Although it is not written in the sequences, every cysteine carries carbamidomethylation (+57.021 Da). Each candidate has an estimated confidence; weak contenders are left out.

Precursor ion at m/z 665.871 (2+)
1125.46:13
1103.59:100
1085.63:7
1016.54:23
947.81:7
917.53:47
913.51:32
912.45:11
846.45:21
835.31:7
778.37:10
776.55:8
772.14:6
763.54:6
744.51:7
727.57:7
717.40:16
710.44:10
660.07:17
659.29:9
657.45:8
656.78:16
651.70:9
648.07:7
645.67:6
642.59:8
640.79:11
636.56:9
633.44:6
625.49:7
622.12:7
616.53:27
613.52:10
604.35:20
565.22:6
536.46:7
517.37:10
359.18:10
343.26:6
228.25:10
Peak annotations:
517.37	y5
604.35	y6 +S
717.40	y7 +I
359.18	y7++
846.45	y8 +E
917.53	y9 +A
1016.54	y10 +V
1103.59	y11 +S
616.53	y12++ +K
228.25	b2 +VK
727.57	b7
1085.63	y11-H2O
710.44	b7-NH3
656.78	prec-H2O++
Rank 1: VKSVAEISGPSTR
Confidence: 0.99
Next best: none
Modifications: none
Elemental formula: C56H99N17O20
Share of listed intensity explained: 58%
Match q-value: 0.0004
From protein: Protein bassoon isoform X1 (BSN, A0ABM5FKL8)
Residues: 1396-1408
Species: Pogona vitticeps

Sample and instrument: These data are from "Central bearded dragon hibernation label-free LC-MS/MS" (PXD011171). organism=Pogona vitticeps. Digested with trypsin. MS instrument: Orbitrap Fusion Lumos. Fragment m/z values are accurate only to about 0.5.